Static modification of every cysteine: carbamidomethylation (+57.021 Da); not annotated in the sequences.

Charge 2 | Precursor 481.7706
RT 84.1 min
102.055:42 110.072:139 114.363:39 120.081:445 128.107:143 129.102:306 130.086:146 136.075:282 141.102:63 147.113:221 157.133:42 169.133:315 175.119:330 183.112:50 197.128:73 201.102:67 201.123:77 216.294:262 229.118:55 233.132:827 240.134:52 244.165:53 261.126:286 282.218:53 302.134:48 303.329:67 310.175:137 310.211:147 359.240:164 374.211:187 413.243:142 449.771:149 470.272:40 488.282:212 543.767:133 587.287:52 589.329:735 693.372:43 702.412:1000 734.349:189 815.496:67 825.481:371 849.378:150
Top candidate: M(ox)LLTEALR
P(correct): 99%
Modifications: oxidation on M1
Elemental formula: C41H75N11O13S
Bond coverage: 6 of 7
From protein: L-aspartate oxidase (NAMH_0985, B9L9S7)
Precursor neutral mass: 961.527 Da
Assigned peaks:
- 175.119: y1+
- 359.240: y3+
- 488.282: y4+
- 589.329: y5+
- 702.412: y6+
- 815.496: y7+
- 261.126: b2+
- 374.211: b3+
- 470.272: y4-H2O+
- 197.128: b2-CH4SO+
- 310.211: b3-CH4SO+
- 233.132: a2+
- 449.771: precursor-CH4SO++
- 302.134: internal TEA
- 102.055: imm. E

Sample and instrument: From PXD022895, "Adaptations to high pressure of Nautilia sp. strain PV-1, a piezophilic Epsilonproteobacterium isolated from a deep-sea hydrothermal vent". Biological source: Nautilia sp. PV-1. The sample: strain: PV-1; material: cells; genome: NZ_CP026530. Proteolytic enzyme: trypsin. Acquired on Q Exactive HF.